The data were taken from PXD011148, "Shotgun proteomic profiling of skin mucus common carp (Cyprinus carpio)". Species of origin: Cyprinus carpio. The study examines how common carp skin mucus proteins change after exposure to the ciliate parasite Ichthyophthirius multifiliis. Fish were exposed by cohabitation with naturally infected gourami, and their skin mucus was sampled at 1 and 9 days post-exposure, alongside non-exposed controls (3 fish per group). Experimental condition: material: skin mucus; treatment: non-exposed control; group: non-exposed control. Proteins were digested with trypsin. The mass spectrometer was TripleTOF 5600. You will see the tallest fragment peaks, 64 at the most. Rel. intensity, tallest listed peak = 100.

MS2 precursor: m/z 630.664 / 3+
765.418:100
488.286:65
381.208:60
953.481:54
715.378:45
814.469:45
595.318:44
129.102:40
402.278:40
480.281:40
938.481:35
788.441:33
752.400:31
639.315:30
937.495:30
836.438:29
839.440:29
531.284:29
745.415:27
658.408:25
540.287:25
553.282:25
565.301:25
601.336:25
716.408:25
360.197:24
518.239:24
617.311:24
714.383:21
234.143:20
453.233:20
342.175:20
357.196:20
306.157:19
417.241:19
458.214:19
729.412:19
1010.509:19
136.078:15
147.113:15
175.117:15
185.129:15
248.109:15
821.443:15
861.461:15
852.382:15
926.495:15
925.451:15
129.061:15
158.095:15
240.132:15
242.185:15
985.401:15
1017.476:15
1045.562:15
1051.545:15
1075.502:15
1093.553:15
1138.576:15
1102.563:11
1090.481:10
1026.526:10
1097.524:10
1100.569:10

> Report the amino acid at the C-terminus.
Lysine, written K.

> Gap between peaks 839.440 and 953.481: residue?
The gap amounts to 114.041; the matching residue is asparagine (N) at residue mass 114.043.

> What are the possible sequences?
LAARNPESNTAGLDVFSK
Reliability: 0.99
Other possibilities: nothing close

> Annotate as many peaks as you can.
y1-H2O (129.102), y1 (147.113), b2 (185.129), y2 (234.143), y3 (381.208), y4 (480.281), y5 (595.318), b7 (752.400), y7 (765.418), y8 (836.438), b8 (839.440), y9 (937.495), b9 (953.481), y10 (1051.545), y11 (1138.576)

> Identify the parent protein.
Chloride intracellular channel protein (A0A8C2PXF8), residues 96 to 113 (not unique: other genes encoding it, 6).

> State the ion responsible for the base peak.
m/z 765.418 is assigned as y7, that is, the last 7 residues (GLDVFSK), charge 1+.

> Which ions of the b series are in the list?
b2, b7, b8 and b9.